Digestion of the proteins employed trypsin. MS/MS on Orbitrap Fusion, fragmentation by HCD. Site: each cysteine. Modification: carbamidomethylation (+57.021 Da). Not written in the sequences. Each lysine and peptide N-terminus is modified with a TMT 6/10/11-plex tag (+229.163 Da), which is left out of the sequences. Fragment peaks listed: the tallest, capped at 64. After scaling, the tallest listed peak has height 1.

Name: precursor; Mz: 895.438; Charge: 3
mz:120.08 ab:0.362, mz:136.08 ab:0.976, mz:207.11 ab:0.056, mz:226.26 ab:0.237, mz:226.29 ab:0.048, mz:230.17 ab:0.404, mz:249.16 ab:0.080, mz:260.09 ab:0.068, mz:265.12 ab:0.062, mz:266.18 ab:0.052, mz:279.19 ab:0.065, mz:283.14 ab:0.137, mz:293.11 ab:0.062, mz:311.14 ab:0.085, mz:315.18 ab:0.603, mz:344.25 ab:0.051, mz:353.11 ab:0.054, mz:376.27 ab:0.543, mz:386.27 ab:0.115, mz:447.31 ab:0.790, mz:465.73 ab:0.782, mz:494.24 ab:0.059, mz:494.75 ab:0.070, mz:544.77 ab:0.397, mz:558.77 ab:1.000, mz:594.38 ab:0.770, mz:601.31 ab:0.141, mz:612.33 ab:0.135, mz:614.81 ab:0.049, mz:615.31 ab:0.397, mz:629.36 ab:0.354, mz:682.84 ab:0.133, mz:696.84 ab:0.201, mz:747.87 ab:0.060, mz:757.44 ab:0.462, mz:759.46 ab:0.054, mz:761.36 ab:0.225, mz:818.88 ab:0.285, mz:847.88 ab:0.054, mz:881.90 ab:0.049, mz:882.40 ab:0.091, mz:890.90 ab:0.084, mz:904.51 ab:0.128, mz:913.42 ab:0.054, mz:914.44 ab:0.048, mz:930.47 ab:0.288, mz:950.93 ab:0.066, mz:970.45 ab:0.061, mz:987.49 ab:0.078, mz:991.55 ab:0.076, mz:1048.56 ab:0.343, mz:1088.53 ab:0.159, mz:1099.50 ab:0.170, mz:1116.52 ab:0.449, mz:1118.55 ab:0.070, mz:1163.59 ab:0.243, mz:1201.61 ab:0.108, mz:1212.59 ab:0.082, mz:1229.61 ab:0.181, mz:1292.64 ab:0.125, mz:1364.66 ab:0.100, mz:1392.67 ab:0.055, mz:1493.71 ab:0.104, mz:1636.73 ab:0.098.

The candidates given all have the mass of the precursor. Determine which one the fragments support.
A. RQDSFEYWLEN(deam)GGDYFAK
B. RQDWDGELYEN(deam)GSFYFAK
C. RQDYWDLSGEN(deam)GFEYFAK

B - RQDWDGELYEN(deam)GSFYFAK. Matched b and y ions per candidate: 7 for A, 26 for B and 7 for C.

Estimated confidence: 99%
Explained peaks: imm. F at 120.08 | imm. Y at 136.08 | whole tag at 230.17 | b2-NH3++ at 249.16 | internal N(deam)GS at 260.09 | internal YE-CO at 265.12 | internal FY-CO at 283.14 | internal YE at 293.11 | internal FY at 311.14 | b3++ at 315.18 | y1 at 376.27 | b1 at 386.27 | y2 at 447.31 | b5++ at 465.73 | b6++ at 494.24 | b6++ isotope at 494.75 | b7++ at 558.77 | y3 at 594.38 | b3-NH3 at 612.33 | b8++ at 615.31 | b3 at 629.36 | b9++ at 696.84 | y4 at 757.44 | b10++ at 761.36 | b11++ at 818.88 | b13-H2O++ at 881.90 | b13-H2O++ isotope at 882.40 | b13++ at 890.90 | y5 at 904.51 | b5 at 930.47 | b6-NH3 at 970.45 | b6 at 987.49 | y6 at 991.55 | y7 at 1048.56 | a7 at 1088.53 | b7-NH3 at 1099.50 | b7 at 1116.52 | y8 at 1163.59 | a8 at 1201.61 | b8-NH3 at 1212.59 | b8 at 1229.61 | y9 at 1292.64 | b9 at 1392.67 | b11 at 1636.73